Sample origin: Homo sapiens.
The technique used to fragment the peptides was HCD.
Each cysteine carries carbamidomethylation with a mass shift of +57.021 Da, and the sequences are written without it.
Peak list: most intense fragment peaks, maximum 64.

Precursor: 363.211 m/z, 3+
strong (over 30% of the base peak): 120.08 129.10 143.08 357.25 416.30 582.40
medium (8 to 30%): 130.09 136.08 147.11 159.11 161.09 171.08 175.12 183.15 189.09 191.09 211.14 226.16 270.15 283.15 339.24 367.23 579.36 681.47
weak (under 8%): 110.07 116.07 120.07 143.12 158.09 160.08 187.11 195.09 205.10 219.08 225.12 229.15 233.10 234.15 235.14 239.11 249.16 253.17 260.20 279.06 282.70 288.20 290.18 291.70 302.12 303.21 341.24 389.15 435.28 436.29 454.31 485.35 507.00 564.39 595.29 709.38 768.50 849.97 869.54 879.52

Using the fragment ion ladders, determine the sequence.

Given a precursor m/z of 363.211 and a charge of 3+, the neutral mass equals 1086.611 Da.

For the y series, read from the C-terminus and start from water plus a proton (19.018):
y1 147.11: +128.09 = K
y2 260.20: +113.09 = L/I
y3 357.25: +97.05 = P
y4 485.35: +128.10 = K
y5 582.40: +97.05 = P
y6 681.47: +99.07 = V
y7 768.50: +87.03 = S
Mass difference, last y ion to MH+: 319.12 = a gap that this step does not resolve

So far the sequence reads (319.12 Da)SVPKPLK, with masses in place of the unread parts. Any L could be I.

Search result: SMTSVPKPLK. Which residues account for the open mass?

319.12 = SMT (calculated 319.120)
Whole peptide: calculated 1086.611 Da, measured 1086.611.

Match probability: 0.99
Fragment assignments: y(1)-H2O (129.10); y(1)-NH3 (130.09); y(1) (147.11); a(2) (191.09); b(2) (219.08); y(2) (260.20); y(5)^2+ (291.70); b(3)-H2O (302.12); y(3)-H2O (339.24); y(6)^2+ (341.24); y(3) (357.25); b(4)-H2O (389.15); y(8)^2+ (435.28); int(PKPL) (436.29); y(4) (485.35); y(5) (582.40); y(6) (681.47); y(7) (768.50)